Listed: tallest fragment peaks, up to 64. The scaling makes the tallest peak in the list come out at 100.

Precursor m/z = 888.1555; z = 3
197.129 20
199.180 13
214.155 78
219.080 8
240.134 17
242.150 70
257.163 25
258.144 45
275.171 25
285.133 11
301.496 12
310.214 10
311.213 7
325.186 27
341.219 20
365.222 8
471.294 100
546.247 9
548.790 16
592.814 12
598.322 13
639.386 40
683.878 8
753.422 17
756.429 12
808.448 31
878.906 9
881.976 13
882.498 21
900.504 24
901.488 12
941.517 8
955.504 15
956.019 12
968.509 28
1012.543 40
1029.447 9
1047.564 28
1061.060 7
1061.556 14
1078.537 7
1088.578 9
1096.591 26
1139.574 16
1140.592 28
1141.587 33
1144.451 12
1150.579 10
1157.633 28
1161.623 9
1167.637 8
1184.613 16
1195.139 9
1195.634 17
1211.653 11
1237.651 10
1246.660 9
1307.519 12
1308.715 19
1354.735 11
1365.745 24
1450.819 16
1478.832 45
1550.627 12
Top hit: [+57.0215]-LAVATSRPDQVIGIHFFNPAPVQK
Estimated confidence: 0.60
Other candidates: another sequence or form - 0.40
Peak labels: y2 (275.171); y4 (471.294); y6 (639.386); y7 (753.422); y8 (900.504); y9 (1047.564); y10 (1184.613); y10++ (592.814); y12 (1354.735); y21++ (1161.623); y23++ (1246.660); b2 (242.150); b3 (341.219); b7 (756.429); b9 (968.509); b10 (1096.591); b10++ (548.790); b11 (1195.634); b11++ (598.322); b12 (1308.715); b13 (1365.745); b14 (1478.832); b15++ (808.448); b16++ (881.976); b17++ (955.504); b18++ (1012.543); b19++ (1061.060); y2-H2O (257.163); y2-NH3 (258.144); y23-H2O++ (1237.651); a2 (214.155); int(PV) (197.129); int(HF) (285.133); int(PVQ) (325.186); int(HFFN) (546.247); b19++ iso1 (1061.556)

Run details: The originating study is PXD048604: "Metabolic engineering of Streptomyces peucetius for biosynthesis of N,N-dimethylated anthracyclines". The biological material was derived from Streptomyces peucetius subsp. caesius. Digestion was done with trypsin. The measurements used Q Exactive HF as the mass spectrometer and HCD for fragmentation.